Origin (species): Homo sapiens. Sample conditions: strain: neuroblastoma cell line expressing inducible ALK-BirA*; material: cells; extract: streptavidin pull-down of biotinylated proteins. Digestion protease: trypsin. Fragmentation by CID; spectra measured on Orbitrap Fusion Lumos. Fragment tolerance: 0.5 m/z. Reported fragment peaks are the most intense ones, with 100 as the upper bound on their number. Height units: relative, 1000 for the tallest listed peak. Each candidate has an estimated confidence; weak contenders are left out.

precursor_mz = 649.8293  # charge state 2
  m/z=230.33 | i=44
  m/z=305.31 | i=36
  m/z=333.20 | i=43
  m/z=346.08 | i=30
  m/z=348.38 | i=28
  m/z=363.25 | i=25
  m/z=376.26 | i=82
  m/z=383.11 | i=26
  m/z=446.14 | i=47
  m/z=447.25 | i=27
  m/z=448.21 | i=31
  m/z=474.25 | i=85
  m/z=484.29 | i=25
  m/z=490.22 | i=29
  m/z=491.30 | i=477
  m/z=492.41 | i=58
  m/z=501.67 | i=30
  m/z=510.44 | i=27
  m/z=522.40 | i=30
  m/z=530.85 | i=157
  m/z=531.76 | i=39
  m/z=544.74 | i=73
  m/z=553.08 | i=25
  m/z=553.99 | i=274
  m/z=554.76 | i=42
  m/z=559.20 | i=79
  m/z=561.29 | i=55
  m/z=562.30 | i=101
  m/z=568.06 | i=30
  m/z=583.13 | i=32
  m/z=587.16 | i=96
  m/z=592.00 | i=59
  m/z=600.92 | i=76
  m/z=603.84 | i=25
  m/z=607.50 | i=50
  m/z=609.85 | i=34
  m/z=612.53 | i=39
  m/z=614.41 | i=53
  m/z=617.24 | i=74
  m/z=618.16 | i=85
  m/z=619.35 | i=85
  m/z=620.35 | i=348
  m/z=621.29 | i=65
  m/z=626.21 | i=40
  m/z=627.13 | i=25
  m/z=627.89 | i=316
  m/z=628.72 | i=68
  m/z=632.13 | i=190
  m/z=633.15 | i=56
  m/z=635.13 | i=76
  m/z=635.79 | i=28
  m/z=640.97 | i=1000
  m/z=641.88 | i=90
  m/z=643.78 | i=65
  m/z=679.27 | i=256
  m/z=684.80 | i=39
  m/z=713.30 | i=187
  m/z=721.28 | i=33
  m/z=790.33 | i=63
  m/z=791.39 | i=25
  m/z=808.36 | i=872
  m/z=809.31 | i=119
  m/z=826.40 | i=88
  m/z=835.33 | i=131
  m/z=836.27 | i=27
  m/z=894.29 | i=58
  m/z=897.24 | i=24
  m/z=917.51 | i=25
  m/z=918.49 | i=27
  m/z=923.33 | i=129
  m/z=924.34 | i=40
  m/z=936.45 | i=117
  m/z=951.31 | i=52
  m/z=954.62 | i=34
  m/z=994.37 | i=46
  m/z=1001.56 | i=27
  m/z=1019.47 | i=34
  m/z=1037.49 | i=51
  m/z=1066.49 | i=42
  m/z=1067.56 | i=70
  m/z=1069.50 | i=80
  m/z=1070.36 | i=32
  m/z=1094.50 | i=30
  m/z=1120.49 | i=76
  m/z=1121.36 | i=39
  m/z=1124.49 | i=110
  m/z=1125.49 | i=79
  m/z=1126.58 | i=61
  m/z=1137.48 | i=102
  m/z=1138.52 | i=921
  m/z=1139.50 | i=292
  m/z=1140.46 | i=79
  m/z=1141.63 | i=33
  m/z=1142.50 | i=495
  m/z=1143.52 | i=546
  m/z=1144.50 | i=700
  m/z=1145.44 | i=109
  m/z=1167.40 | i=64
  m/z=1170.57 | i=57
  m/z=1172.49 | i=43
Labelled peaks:
363.25  y(3)+ +TSR
679.27  y(6)+ +TNT
808.36  y(7)+ +E
923.33  y(8)+ +D
376.26  b(1)+ +[TMTpro]-A
491.30  b(2)+ +D
620.35  b(3)+ +E
721.28  b(4)+ +T
835.33  b(5)+ +N
936.45  b(6)+ +T
1037.49  b(7)+ +T
1124.49  b(8)+ +S
790.33  y(7)-H2O+
474.25  b(2)-NH3+
918.49  b(6)-H2O+
1019.47  b(7)-H2O+
640.97  prec-H2O++
492.41  b(2)+ 13C
621.29  b(3)+ 13C
809.31  y(7)+ 13C
836.27  b(5)+ 13C
924.34  y(8)+ 13C
1125.49  b(8)+ 13C
Hits:
* [TMTpro]-ADETNTTSR [secure]
Chemical formula: C45[13C]7H88N14[15N]2O22 | Calculated mass: 1297.6435 Da | Backbone bonds with an ion: 8 of 8 | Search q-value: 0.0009 | From protein: MAP7 domain-containing protein 3 (MAP7D3, Q8IWC1) | Protein positions: 845-853 | Taxon: Homo sapiens | Measured neutral mass: 1297.644 Da